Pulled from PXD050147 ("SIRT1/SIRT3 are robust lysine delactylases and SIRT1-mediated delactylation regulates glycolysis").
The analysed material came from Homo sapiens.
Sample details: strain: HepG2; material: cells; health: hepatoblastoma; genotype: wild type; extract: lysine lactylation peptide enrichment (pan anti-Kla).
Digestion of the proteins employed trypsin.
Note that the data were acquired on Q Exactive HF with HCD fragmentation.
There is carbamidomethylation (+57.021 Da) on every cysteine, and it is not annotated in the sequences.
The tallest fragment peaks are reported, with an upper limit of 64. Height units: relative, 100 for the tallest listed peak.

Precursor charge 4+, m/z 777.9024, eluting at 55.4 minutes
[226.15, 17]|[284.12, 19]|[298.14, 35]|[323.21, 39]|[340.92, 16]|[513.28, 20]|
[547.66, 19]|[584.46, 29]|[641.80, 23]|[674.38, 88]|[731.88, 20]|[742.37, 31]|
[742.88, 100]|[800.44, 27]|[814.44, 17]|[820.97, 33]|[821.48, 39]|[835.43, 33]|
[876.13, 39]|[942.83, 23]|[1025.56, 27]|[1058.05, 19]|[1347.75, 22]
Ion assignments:
800.44  y6
1025.56  y8
513.28  y8(2+)
1347.75  y11
674.38  y11(2+)
820.97  y14(2+)
547.66  y14(3+)
284.12  b3
298.14  internal PAE
323.21  internal PPK
821.48  y14(2+) M+1
Candidate sequences:
  DAPAESVAYHAQNNPPVPPKPQPK[+72.0211]VQEK - 0.35
Precursor neutral mass: 3107.580 Da